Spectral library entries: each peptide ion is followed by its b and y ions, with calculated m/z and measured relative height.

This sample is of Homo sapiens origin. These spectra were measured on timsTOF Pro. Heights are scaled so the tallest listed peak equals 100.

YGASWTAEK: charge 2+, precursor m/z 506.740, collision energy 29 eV
> m/z=292.129; abundance=22; assignment=b3
> m/z=347.193; abundance=24; assignment=y3
> m/z=379.161; abundance=39; assignment=b4
> m/z=448.240; abundance=32; assignment=y4
> m/z=634.320; abundance=60; assignment=y5
> m/z=721.352; abundance=64; assignment=y6
> m/z=737.325; abundance=23; assignment=b7
> m/z=792.389; abundance=48; assignment=y7
> m/z=849.410; abundance=100; assignment=y8

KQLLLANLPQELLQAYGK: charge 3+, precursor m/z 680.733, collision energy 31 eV
> m/z=367.198; abundance=63; assignment=y3
> m/z=370.245; abundance=86; assignment=b3
> m/z=438.235; abundance=81; assignment=y4
> m/z=483.329; abundance=67; assignment=b4
> m/z=566.293; abundance=84; assignment=y5
> m/z=573.811; abundance=96; assignment=y10^2
> m/z=596.413; abundance=62; assignment=b5
> m/z=667.450; abundance=74; assignment=b6
> m/z=679.377; abundance=100; assignment=y6
> m/z=779.435; abundance=75; assignment=y14^2
> m/z=781.493; abundance=75; assignment=b7
> m/z=792.461; abundance=85; assignment=y7
> m/z=894.577; abundance=54; assignment=b8
> m/z=921.504; abundance=77; assignment=y8
> m/z=1049.563; abundance=75; assignment=y9
> m/z=1146.615; abundance=27; assignment=y10
> m/z=1248.731; abundance=43; assignment=b11

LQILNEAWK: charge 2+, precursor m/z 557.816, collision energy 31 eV
> m/z=333.192; abundance=88; assignment=y2
> m/z=404.229; abundance=39; assignment=y3
> m/z=533.272; abundance=84; assignment=y4
> m/z=647.315; abundance=71; assignment=y5
> m/z=711.404; abundance=50; assignment=b6
> m/z=760.399; abundance=100; assignment=y6
> m/z=873.483; abundance=46; assignment=y7
> m/z=1001.541; abundance=63; assignment=y8

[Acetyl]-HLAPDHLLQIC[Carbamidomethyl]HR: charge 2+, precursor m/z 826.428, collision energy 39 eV
> m/z=472.209; abundance=81; assignment=y3
> m/z=585.293; abundance=88; assignment=y4
> m/z=713.337; abundance=79; assignment=b6
> m/z=713.351; abundance=81; assignment=y5
> m/z=826.421; abundance=22; assignment=b7
> m/z=826.435; abundance=64; assignment=y6
> m/z=939.505; abundance=34; assignment=b8
> m/z=939.519; abundance=100; assignment=y7
> m/z=1067.563; abundance=54; assignment=b9
> m/z=1076.578; abundance=50; assignment=y8
> m/z=1180.647; abundance=72; assignment=b10

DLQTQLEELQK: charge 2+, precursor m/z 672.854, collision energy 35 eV
> m/z=275.171; abundance=65; assignment=y2
> m/z=357.177; abundance=61; assignment=b3
> m/z=388.255; abundance=53; assignment=y3
> m/z=458.225; abundance=50; assignment=b4
> m/z=517.298; abundance=50; assignment=y4
> m/z=646.341; abundance=75; assignment=y5
> m/z=759.425; abundance=100; assignment=y6
> m/z=828.410; abundance=25; assignment=b7
> m/z=887.483; abundance=91; assignment=y7
> m/z=988.531; abundance=27; assignment=y8
> m/z=1116.589; abundance=49; assignment=y9

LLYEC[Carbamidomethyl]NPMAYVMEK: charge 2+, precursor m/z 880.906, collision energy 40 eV
> m/z=390.239; abundance=68; assignment=b3
> m/z=407.196; abundance=59; assignment=y3
> m/z=506.264; abundance=100; assignment=y4
> m/z=669.328; abundance=36; assignment=y5
> m/z=793.355; abundance=84; assignment=b6
> m/z=871.405; abundance=57; assignment=y7
> m/z=968.458; abundance=63; assignment=y8
> m/z=1082.501; abundance=69; assignment=y9
> m/z=1354.617; abundance=34; assignment=b11
> m/z=1371.574; abundance=80; assignment=y11

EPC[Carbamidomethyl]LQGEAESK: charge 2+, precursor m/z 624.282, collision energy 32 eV
> m/z=363.187; abundance=43; assignment=y3
> m/z=434.225; abundance=97; assignment=y4
> m/z=563.267; abundance=91; assignment=y5
> m/z=620.289; abundance=86; assignment=y6
> m/z=748.347; abundance=67; assignment=y7
> m/z=861.431; abundance=100; assignment=y8
> m/z=885.377; abundance=65; assignment=b8
> m/z=1014.420; abundance=39; assignment=b9
> m/z=1021.462; abundance=42; assignment=y9